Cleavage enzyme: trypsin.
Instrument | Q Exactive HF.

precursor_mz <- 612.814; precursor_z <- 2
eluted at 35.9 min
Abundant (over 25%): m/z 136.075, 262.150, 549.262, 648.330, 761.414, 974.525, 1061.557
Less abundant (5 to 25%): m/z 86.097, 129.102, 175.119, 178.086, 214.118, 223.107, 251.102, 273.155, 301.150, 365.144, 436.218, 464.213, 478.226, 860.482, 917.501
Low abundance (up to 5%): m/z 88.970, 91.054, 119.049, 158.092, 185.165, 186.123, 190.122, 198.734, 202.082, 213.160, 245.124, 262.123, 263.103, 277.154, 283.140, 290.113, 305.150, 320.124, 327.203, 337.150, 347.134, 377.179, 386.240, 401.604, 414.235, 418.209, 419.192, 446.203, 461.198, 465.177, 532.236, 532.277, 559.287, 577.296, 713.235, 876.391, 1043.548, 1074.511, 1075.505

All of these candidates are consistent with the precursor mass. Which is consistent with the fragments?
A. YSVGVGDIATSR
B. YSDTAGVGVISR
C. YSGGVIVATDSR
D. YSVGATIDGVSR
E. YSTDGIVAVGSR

Option C. How many b and y ions does each candidate match? 5 for A, 5 for B, 15 for C, 6 for D and 5 for E.

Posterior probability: 0.99
Annotated peaks:
ion	m/z
imm(L/I)	86.097
imm(Y)	136.075
y1-NH3	158.092
y1	175.119
int VI-CO	185.165
int SGG	202.082
int VI	213.160
int GGV	214.118
a2	223.107
y2-NH3	245.124
b2	251.102
y2	262.150
b3-H2O	290.113
int SGGV	301.150
int GGVI	327.203
a4	337.150
b4-H2O	347.134
b4	365.144
y3	377.179
a5	436.218
b5-H2O	446.203
y4-NH3	461.198
b5	464.213
y4	478.226
y5-NH3	532.236
y5	549.262
b6-H2O	559.287
b6	577.296
y6	648.330
y7	761.414
y8	860.482
y9	917.501
y10	974.525
y11-H2O	1043.548
y11	1061.557